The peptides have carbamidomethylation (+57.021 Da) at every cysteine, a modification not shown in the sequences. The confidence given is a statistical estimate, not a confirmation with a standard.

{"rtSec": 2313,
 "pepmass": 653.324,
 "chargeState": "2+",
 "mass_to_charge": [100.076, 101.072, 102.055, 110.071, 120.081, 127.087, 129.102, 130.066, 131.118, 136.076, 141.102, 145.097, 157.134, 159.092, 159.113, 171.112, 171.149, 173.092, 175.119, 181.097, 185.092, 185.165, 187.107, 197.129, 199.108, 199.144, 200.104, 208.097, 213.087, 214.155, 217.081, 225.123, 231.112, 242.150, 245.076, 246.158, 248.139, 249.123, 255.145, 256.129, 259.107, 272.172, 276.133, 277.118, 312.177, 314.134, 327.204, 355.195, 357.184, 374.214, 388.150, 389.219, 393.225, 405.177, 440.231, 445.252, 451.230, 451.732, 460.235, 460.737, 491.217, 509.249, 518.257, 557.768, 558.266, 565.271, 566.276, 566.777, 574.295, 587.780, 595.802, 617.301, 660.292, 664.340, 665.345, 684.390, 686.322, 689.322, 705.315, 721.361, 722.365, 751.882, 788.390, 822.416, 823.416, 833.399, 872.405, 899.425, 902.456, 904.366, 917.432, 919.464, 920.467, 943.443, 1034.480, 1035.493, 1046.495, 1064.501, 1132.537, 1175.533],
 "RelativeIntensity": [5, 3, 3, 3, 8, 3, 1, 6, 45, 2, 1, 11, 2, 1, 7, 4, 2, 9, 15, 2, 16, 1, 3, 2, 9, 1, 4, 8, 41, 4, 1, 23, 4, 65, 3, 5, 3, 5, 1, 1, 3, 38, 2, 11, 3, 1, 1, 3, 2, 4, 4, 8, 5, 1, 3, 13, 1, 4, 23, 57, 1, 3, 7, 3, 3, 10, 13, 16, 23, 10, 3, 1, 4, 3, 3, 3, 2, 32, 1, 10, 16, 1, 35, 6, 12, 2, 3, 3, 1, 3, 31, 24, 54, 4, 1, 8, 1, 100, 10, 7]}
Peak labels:
| m/z | ion |
|---|---|
| 175.119 | y1 |
| 246.158 | y2 |
| 374.214 | y3 |
| 445.252 | y4 |
| 574.295 | y5 |
| 689.322 | y6 |
| 788.390 | y7 |
| 917.432 | y8 |
| 1064.501 | y9 |
| 242.150 | b2 |
| 389.219 | b3 |
| 518.257 | b4 |
| 357.184 | y3-NH3 |
| 899.425 | y8-H2O |
| 1046.495 | y9-H2O |
| 1175.533 | y10-NH3 |
| 587.780 | y10-H2O^2 |
| 225.123 | b2-NH3 |
| 214.155 | a2 |
| 405.177 | internal QFE |
| 491.217 | internal FEVD |
| 101.072 | Imm-Q |
| 102.055 | Imm-E |
| 120.081 | Imm-F |
Proposed peptides:
- LQFEVDEAQAR (99%)
Calculated mass: 1304.6361 Da | Intensity explained: 41% | Cleavages seen: 9 of 10 | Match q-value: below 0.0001 | Taxon: Frankia alni
Likely interfering peptide: SVAYHGAWALDEGTDDPR [z=3] - b2 187.107, y2 272.172, b5 558.266, y6 660.292, b7 686.322, b8 872.405, y8 904.366, b9 943.443

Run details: Source organism: Frankia alni ACN14a. Sample details: strain: ACN14a. Digestion: trypsin. Instrument: Q Exactive.